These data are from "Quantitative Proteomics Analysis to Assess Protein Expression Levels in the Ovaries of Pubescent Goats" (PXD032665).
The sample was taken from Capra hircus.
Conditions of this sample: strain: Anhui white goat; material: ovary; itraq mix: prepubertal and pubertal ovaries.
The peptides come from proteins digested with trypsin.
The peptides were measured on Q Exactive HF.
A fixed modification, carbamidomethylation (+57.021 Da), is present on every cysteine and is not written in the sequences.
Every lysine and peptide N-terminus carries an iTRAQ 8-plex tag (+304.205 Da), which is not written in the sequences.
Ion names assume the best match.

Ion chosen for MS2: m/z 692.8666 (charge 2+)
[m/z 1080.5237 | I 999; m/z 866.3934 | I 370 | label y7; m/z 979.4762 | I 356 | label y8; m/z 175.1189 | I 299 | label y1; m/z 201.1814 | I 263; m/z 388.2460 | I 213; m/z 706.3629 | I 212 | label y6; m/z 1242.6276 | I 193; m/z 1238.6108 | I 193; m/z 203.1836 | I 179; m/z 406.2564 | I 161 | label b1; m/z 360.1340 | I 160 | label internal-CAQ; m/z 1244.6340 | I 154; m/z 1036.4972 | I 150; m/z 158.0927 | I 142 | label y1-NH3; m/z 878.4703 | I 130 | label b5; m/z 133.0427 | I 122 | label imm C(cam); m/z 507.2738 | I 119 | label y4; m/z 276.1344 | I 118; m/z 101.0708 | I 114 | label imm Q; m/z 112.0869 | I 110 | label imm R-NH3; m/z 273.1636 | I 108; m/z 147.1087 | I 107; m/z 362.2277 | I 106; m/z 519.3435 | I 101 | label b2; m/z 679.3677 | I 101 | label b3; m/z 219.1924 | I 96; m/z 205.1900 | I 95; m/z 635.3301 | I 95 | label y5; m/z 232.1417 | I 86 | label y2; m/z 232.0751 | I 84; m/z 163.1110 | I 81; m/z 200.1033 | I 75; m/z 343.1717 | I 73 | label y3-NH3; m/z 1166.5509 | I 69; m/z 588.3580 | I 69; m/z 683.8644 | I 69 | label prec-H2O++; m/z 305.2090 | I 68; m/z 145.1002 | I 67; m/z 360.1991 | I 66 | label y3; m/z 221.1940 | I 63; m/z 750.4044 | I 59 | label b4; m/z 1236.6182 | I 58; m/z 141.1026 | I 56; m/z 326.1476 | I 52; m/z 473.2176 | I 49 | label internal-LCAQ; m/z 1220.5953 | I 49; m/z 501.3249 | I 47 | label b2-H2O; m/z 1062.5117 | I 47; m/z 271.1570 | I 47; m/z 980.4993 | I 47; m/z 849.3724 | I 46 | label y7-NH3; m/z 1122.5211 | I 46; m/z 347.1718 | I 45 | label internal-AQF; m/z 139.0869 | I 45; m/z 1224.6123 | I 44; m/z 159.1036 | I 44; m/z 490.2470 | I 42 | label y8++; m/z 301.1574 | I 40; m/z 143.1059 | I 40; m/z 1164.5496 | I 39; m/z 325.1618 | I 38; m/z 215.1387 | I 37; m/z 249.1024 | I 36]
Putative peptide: TLCAQFQGR (confident)
Elemental formula: C52[13C]7H97N18[15N]O17S; Calculated mass: 1383.7236 Da; Intensity explained: 42%; Bond coverage: 8 of 8; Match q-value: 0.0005; Precursor neutral mass: 1383.719 Da; Order taken from the database: none